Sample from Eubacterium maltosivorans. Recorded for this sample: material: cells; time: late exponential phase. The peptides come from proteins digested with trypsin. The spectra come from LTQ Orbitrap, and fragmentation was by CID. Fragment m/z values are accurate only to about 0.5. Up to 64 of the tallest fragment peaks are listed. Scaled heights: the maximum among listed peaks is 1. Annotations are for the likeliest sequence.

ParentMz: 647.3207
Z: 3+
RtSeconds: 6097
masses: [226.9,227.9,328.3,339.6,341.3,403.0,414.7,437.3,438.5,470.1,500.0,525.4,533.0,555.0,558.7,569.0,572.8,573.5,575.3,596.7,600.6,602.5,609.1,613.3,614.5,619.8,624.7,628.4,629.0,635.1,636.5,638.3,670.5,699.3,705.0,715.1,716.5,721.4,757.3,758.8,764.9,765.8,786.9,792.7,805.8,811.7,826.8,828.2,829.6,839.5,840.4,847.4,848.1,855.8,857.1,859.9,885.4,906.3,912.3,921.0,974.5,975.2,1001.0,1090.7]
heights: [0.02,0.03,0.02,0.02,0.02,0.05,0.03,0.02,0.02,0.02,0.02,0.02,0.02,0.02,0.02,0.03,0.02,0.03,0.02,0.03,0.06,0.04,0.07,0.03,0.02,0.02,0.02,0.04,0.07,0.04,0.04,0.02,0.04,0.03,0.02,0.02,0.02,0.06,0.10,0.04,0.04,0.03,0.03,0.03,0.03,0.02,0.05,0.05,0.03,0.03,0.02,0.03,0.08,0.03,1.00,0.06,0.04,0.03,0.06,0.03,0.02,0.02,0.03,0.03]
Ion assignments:
| m/z | ion |
|---|---|
| 757.3 | y13++ |
| 857.1 | y15++ |
| 921.0 | y16++ |
| 628.4 | b6 |
| 848.1 | y15-H2O++ |
Matches: {"VQEAAEVMELTAQDLHR": "probable, 90%"}
Monoisotopic mass: 1938.9469 Da
Share of listed intensity explained: 41%
Bonds covered: 4 of 16
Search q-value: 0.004
From protein: Acetyl-coenzyme A carboxylase carboxyl transferase subunit alpha (accA, A0A4P9C453)
Observed mass: 1938.940 Da
Order not shown by the fragments: E3-A4, A5-E6, V7-R17